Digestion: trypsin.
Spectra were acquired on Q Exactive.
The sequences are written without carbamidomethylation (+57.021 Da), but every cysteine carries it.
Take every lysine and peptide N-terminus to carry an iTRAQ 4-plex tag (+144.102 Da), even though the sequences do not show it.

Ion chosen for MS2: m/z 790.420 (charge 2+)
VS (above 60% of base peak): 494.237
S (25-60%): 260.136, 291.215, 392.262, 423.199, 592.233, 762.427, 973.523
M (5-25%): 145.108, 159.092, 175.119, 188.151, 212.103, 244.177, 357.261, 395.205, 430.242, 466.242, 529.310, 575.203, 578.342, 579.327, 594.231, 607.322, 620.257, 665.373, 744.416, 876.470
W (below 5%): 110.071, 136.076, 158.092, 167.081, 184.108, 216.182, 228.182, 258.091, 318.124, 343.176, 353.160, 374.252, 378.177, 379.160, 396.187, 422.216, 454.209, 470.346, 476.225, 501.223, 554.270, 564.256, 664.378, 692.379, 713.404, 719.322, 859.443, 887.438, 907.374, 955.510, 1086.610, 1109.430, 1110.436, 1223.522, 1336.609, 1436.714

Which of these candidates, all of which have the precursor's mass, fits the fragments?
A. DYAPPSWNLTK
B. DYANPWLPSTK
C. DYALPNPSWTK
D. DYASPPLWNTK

Best fit: C

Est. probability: 99%
What each peak is: imm(Y) 136.076, intact tag 145.108, imm(W) 159.092, internal PN-CO 184.108, internal PN 212.103, b1 260.136, y1 291.215, y2-H2O 374.252, y2 392.262, a2 395.205, internal PNPS 396.187, b2 423.199, a3 466.242, b3-H2O 476.225, b3 494.237, y3 578.342, y9++ 579.327, b4 607.322, y4 665.373, y5-H2O 744.416, y5 762.427, y6-NH3 859.443, y6 876.470, y7-H2O 955.510, y7 973.523, y8 1086.610